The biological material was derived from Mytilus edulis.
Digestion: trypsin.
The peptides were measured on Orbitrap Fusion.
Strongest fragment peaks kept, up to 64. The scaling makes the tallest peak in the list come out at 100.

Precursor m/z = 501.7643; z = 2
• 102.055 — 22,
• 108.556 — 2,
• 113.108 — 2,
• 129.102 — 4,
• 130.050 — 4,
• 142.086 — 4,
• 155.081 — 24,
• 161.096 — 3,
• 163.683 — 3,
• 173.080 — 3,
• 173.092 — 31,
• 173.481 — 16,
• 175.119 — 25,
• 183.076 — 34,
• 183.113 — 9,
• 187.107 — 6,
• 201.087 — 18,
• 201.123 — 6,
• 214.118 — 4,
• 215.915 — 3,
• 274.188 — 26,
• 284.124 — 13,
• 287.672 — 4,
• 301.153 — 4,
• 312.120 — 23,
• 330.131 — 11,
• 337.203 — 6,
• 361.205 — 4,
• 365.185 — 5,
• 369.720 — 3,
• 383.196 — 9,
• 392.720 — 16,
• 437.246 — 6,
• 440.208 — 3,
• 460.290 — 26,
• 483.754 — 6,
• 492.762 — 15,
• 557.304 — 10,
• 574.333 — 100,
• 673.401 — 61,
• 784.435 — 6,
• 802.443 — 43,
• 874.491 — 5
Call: EAEVNK[+58.0055]VR [75%]; another sequence or form [25%]
Neutral mass: 1001.514 Da
What each peak is:
ion	m/z
y1	175.119
y2	274.188
y3	460.290
y4	574.333
y4 2+	287.672
y5	673.401
y5 2+	337.203
y6	802.443
y7 2+	437.246
b2	201.087
b3	330.131
y4-NH3	557.304
y6-H2O	784.435
y6-H2O 2+	392.720
b2-H2O	183.076
b3-H2O	312.120
a1	102.055
a2	173.092
precursor-H2O 2+	492.762
int(VN)	214.118
int(NK[+58.0055])	301.153